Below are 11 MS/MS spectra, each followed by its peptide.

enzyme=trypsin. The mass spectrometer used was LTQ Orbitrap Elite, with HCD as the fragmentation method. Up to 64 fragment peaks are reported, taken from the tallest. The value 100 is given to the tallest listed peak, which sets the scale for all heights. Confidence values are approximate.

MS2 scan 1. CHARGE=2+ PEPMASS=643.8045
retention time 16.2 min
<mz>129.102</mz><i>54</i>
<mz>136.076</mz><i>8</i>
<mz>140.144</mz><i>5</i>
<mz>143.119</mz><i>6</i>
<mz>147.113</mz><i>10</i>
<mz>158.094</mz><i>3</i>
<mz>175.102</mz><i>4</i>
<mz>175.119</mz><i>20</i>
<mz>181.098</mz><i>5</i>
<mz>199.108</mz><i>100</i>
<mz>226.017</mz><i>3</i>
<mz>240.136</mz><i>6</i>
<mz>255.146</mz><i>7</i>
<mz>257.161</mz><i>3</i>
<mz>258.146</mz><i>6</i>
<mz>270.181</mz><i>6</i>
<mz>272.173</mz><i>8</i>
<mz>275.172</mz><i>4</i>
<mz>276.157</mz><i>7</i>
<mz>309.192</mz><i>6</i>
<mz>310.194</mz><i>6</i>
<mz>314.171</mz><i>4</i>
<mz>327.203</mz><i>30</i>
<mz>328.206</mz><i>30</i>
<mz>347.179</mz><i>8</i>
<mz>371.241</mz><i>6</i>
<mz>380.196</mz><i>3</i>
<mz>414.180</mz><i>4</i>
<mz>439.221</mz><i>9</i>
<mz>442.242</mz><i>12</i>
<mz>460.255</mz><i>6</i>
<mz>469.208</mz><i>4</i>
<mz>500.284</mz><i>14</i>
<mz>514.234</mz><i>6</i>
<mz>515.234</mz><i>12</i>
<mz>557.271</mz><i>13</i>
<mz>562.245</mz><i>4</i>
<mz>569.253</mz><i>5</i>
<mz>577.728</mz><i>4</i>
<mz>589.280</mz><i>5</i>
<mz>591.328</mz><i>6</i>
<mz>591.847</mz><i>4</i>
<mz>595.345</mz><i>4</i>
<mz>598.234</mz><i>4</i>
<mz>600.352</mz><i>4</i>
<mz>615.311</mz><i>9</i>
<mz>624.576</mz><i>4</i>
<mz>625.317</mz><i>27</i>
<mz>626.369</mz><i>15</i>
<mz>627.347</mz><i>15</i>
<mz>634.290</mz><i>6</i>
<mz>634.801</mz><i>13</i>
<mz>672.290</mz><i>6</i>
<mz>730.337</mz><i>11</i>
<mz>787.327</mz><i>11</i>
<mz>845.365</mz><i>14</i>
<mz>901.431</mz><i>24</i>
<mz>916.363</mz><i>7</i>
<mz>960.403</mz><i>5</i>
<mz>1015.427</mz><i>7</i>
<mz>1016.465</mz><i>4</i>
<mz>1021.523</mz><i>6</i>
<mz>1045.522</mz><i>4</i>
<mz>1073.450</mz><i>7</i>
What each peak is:
175.119	y1 +R
272.173	y2 +P
371.241	y3 +V
500.284	y4 +E
615.311	y5 +D
730.337	y6 +D
845.365	y7 +D
960.403	y8 +D
442.242	b4
557.271	b5 +D
672.290	b6 +D
787.327	b7 +D
916.363	b8 +E
1015.427	b9 +V
158.094	y1-17
255.146	y2-17
414.180	y7-18^2+
634.801	precursor-18^2+
ID: GRLDDDDEVPR (prob. 99%)

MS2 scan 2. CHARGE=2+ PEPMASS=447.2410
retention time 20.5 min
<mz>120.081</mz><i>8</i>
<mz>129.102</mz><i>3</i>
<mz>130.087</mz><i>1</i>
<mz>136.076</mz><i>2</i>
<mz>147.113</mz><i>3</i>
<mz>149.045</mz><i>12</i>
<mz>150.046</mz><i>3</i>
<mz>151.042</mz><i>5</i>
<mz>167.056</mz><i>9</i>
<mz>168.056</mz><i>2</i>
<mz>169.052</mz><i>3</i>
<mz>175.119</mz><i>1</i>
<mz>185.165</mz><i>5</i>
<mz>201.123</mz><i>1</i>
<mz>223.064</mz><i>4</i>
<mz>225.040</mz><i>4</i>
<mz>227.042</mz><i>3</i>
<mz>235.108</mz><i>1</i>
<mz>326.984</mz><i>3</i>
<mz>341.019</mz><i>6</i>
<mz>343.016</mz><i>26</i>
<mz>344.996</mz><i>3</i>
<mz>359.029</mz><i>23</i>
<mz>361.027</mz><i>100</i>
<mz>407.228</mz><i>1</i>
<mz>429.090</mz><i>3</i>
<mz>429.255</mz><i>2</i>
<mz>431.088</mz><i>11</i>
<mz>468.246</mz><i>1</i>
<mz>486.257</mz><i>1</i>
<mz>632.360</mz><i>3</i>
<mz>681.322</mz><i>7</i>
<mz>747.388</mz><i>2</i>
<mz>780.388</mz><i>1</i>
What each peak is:
147.113	y1 +K
681.322	y6
780.388	y7 +V
129.102	y1-18
130.087	y1-17
185.165	a2
120.081	immonium F
ID: LVSDQFGK (prob. 90%)

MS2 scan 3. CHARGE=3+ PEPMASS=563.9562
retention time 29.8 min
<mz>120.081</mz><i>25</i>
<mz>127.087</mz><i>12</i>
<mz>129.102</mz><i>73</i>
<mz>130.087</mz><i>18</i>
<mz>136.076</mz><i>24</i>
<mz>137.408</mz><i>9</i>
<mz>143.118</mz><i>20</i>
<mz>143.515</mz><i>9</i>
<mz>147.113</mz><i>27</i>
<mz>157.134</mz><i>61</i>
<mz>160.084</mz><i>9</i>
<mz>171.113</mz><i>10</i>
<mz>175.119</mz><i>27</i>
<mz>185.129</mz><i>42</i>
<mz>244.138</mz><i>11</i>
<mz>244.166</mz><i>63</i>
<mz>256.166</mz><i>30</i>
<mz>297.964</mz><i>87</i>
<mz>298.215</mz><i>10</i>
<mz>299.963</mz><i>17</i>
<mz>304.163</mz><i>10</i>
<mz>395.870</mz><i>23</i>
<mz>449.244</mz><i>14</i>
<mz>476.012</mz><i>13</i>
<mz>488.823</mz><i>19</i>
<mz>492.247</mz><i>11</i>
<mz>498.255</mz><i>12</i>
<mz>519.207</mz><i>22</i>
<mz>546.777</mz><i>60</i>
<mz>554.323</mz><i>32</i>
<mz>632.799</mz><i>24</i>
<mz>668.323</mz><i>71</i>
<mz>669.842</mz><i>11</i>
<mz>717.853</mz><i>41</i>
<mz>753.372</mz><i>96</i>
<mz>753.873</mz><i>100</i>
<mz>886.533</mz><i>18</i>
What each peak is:
175.119	y1 +R
304.163	y2 +E
546.777	y9^2+
632.799	y11^2+ +GD
668.323	y12^2+ +A
717.853	y13^2+ +V
753.372	y14^2+ +A
185.129	b2 +AL
256.166	b3 +A
157.134	a2
143.118	int AV-28
171.113	int AV
120.081	immonium F
753.873	y14^2+ isotope
ID: ALAVAGDVRDEAFAER (prob. 90%)

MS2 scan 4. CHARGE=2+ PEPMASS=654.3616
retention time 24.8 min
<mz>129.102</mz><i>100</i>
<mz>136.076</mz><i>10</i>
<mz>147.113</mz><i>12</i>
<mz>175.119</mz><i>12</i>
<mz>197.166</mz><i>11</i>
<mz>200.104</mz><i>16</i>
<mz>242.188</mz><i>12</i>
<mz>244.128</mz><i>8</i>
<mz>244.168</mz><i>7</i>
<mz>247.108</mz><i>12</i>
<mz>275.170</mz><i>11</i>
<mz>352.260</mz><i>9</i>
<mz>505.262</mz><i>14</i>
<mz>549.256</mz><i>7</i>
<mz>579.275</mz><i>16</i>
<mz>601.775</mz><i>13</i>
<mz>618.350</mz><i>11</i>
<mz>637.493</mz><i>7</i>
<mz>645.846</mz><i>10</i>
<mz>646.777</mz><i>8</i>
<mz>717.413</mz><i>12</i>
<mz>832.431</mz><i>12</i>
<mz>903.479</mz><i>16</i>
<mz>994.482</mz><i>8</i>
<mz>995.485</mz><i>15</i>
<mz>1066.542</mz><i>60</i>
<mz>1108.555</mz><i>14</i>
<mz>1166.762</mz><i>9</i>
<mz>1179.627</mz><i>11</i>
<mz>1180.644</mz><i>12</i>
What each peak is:
147.113	y1 +K
275.170	y2 +Q
505.262	y4 +TE
618.350	y5 +L
717.413	y6 +V
832.431	y7 +D
903.479	y8 +A
1066.542	y9 +Y
1179.627	y10 +I
242.188	b2 +KI
129.102	y1-18
645.846	precursor-17^2+
136.076	immonium Y
ID: KIYADVLTEQK (prob. 99%)

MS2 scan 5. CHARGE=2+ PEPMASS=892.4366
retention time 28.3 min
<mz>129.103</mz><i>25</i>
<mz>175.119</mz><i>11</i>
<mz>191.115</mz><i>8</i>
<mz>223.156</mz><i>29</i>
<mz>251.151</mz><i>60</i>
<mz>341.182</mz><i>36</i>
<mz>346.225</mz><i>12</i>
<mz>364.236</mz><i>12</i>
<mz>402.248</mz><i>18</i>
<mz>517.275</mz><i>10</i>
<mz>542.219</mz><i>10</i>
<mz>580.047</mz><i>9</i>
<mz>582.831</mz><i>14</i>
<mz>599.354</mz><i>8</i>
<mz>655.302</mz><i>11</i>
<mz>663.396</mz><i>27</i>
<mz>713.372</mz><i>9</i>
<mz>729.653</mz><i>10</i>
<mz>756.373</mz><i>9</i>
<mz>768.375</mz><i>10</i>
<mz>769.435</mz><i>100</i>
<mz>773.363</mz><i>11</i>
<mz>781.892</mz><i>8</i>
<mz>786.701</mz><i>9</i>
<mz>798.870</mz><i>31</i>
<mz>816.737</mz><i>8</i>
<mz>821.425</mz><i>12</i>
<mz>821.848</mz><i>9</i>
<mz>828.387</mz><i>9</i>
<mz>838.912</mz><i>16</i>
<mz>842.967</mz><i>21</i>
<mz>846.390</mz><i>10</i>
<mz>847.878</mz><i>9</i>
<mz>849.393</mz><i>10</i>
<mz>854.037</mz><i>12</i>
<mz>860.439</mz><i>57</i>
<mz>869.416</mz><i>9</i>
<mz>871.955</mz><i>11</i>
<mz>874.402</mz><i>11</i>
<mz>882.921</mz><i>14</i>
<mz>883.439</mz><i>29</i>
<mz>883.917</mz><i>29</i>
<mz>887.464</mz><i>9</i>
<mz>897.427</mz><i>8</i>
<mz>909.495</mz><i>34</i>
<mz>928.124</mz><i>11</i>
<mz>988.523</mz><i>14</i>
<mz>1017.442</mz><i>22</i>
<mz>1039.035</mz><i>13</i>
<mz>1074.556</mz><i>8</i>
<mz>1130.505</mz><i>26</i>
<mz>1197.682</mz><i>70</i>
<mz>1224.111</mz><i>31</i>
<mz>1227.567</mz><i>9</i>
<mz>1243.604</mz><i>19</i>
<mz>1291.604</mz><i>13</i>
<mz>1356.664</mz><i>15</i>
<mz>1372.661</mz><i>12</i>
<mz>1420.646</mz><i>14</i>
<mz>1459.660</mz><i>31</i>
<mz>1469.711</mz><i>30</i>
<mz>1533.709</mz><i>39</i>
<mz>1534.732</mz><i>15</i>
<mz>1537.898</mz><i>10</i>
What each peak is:
175.119	y1 +R
402.248	y3 +LN
517.275	y4 +D
887.464	y7 +EQL
1291.604	y10 +M[Oxidation]QE
1420.646	y11 +E
251.151	b2 +HL
364.236	b3 +L
768.375	b6 +EM[Oxidation]Q
897.427	b7 +E
346.225	b3-18
223.156	a2
860.439	precursor-64^2+
883.439	precursor-18^2+
ID: HLLEM[Oxidation]QEEQLDLNR (prob. 99%)

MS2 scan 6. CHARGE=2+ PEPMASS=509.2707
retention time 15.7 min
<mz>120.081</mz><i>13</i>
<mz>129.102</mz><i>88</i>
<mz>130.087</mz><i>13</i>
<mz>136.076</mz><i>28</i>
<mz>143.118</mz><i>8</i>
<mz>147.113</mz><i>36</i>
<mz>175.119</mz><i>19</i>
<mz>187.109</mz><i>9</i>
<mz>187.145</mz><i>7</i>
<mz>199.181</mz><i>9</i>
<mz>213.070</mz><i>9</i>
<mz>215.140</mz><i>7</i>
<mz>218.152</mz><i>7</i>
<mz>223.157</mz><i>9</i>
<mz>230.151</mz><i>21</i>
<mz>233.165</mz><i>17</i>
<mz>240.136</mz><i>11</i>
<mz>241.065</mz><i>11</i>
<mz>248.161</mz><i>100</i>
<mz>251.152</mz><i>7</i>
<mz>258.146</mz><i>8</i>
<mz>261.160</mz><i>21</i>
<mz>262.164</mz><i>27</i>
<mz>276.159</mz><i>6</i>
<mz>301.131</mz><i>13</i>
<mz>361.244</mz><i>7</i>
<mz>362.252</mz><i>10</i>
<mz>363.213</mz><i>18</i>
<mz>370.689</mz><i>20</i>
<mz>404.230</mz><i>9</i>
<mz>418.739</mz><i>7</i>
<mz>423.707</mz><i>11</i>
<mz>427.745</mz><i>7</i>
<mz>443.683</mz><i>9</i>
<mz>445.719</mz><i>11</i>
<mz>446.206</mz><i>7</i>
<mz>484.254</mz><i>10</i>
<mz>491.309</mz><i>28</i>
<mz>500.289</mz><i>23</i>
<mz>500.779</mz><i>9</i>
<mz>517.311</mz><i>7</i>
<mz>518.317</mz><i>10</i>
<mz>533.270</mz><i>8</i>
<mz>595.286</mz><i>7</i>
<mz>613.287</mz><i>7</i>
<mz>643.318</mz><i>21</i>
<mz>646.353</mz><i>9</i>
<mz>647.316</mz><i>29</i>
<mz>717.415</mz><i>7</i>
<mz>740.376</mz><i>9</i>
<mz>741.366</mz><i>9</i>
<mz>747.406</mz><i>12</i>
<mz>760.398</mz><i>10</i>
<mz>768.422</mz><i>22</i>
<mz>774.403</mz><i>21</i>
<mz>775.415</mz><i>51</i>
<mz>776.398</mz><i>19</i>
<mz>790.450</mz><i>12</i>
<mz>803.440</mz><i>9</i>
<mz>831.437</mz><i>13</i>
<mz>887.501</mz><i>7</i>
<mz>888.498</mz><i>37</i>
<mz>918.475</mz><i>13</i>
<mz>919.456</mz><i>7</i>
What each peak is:
175.119	y1 +R
533.270	y5
647.316	y6 +N
760.398	y7 +I
831.437	y8 +A
918.475	y9 +S
187.109	b2 +VS
258.146	b3 +A
240.136	b3-18
230.151	a3
ID: VSAINAASER (prob. 90%)

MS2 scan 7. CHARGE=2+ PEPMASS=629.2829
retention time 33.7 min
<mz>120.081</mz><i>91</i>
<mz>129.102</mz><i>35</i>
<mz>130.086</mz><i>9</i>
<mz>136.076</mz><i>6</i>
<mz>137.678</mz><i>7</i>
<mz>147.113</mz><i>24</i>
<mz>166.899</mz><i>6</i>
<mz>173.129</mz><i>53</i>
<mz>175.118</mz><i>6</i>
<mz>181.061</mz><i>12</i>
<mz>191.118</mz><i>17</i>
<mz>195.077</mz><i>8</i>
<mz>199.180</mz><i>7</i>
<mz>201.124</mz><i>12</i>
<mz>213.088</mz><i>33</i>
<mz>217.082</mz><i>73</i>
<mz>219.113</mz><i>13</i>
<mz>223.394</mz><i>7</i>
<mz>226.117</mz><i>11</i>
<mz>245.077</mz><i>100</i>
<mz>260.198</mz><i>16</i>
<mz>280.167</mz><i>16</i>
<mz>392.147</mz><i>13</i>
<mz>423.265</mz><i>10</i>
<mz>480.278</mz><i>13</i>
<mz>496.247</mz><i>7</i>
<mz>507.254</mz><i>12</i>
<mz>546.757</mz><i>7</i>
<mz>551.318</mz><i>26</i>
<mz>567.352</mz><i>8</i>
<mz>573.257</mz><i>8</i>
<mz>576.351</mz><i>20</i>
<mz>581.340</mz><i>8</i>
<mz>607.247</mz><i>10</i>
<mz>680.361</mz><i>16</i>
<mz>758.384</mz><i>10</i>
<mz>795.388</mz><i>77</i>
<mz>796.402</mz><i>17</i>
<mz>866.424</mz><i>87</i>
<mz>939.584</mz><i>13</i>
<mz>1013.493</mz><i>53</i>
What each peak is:
147.113	y1 +K
260.198	y2 +L
423.265	y3 +Y
480.278	y4 +G
551.318	y5 +A
680.361	y6 +E
795.388	y7 +D
866.424	y8 +A
1013.493	y9 +F
507.254	y9^2+
245.077	b2 +DE
392.147	b3 +F
129.102	y1-18
130.086	y1-17
217.082	a2
191.118	int FA-28
219.113	int FA
120.081	immonium F
136.076	immonium Y
ID: DEFADEAGYLK (prob. 99%)

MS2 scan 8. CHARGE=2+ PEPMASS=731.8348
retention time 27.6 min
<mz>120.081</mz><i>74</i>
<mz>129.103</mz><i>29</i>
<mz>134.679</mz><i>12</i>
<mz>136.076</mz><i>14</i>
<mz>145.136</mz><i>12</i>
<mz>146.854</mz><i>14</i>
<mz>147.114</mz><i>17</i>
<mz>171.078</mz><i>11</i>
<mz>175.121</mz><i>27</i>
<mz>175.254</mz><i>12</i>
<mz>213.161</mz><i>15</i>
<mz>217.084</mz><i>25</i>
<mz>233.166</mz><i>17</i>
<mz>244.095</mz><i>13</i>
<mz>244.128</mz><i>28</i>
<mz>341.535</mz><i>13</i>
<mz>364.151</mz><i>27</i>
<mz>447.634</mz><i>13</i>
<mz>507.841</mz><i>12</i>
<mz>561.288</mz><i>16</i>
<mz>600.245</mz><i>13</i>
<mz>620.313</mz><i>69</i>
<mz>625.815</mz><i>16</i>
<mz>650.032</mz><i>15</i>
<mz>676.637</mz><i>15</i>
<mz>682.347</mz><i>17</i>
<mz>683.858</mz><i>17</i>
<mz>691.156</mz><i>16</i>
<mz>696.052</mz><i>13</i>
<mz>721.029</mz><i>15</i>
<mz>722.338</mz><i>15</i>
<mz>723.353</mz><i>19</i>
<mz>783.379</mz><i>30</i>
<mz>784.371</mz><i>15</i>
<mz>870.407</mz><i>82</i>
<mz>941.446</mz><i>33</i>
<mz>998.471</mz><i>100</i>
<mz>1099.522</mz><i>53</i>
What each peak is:
175.121	y1 +R
620.313	y5
783.379	y6 +Y
870.407	y7 +S
941.446	y8 +A
998.471	y9 +G
1099.522	y10 +T
217.084	b2 +TD
364.151	b3 +F
120.081	immonium F
136.076	immonium Y
ID: TDFTGASYPNAYR (prob. 99%)

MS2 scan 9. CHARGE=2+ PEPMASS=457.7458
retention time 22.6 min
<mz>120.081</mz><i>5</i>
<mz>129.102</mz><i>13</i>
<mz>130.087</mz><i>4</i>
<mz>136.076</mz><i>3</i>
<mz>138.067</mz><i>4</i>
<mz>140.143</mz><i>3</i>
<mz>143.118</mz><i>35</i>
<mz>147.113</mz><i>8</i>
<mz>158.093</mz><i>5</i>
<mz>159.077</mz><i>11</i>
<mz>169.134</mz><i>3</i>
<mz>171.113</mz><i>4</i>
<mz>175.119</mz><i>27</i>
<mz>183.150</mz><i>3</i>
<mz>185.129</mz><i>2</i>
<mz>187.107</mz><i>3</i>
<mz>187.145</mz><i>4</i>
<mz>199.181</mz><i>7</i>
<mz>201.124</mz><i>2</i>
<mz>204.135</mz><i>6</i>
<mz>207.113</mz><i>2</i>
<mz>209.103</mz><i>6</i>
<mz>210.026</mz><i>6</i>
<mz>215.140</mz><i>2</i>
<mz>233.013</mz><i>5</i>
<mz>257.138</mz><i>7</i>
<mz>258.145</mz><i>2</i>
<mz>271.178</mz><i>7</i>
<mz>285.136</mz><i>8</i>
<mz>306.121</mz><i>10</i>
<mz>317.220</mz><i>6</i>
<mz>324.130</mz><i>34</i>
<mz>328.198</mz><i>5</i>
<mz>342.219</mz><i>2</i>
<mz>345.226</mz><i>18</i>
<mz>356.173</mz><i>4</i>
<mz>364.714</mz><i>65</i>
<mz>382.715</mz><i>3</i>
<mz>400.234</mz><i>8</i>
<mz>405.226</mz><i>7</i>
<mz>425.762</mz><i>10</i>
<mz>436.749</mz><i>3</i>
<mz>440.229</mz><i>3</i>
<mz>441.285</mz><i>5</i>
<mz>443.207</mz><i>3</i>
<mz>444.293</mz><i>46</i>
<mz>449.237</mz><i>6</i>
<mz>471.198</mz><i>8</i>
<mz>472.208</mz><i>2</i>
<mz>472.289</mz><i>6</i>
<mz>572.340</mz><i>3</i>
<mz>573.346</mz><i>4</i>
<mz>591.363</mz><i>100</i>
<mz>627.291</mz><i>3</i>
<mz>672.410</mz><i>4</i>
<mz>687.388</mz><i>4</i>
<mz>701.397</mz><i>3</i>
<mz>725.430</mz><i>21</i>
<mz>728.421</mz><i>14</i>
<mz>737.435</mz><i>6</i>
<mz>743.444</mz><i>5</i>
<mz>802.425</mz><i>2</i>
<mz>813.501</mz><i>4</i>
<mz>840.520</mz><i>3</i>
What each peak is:
175.119	y1 +R
345.226	y3 +GI
444.293	y4 +V
591.363	y5 +F
728.421	y6 +H
364.714	y6^2+
400.234	y7^2+ +A
324.130	b3 +DAH
471.198	b4 +F
627.291	b6 +VG
158.093	y1-17
271.178	y2-17
328.198	y3-17
306.121	b3-18
159.077	a2
443.207	a4
449.237	precursor-17^2+
143.118	int GI-28
171.113	int GI
209.103	int AH
257.138	int HF-28
285.136	int HF
356.173	int AHF
120.081	immonium F
ID: DAHFVGIR (prob. 99%)

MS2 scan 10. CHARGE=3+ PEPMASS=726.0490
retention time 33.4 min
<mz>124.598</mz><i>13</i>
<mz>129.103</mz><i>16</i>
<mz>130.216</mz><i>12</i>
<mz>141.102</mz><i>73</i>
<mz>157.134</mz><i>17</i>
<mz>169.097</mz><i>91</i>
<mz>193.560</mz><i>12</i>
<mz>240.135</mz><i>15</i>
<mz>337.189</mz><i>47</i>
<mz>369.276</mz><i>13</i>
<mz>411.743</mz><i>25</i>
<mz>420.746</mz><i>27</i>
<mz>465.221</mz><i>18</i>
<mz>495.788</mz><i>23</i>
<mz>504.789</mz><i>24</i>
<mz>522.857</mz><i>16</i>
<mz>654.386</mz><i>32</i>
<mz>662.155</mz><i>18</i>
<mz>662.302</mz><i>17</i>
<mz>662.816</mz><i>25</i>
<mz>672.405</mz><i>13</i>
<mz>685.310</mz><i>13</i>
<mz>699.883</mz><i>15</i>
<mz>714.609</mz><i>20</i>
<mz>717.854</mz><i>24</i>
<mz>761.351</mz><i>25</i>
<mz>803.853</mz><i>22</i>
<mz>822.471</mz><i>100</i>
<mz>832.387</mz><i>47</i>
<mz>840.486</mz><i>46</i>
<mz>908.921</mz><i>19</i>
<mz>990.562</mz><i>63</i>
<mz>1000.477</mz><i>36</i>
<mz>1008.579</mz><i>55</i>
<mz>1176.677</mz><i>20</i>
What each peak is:
840.486	y8
420.746	y8^2+
1008.579	y10 +PA
504.789	y10^2+
1176.677	y12 +PA
761.351	b7
832.387	b8 +A
1000.477	b10 +PA
129.103	y1-18
654.386	y6-18
822.471	y8-18
411.743	y8-18^2+
990.562	y10-18
495.788	y10-18^2+
699.883	y15-17^2+
141.102	int AP-28
169.097	int AP
240.135	int APA
337.189	int APAP
ID: FGQDDVVAPAPAPAPAPVVETK (prob. 90%)

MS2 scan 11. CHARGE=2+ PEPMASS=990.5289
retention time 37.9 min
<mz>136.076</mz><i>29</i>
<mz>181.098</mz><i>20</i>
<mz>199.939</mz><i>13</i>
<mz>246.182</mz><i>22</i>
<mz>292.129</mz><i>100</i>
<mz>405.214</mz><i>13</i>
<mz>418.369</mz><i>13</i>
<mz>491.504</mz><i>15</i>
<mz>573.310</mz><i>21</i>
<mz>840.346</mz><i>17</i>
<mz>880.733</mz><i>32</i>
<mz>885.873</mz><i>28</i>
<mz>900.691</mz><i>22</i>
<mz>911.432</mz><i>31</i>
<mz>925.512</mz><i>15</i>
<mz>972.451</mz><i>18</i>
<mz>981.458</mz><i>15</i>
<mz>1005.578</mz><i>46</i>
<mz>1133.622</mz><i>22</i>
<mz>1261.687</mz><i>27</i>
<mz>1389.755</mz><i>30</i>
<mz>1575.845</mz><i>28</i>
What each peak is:
246.182	y2 +VK
1005.578	y9
1133.622	y10 +Q
1261.687	y11 +Q
1389.755	y12 +Q
1575.845	y14 +SV
292.129	b2 +YQ
405.214	b3 +I
573.310	b5-18
136.076	immonium Y
ID: YQISVQQQGYQQALVVK (prob. 90%)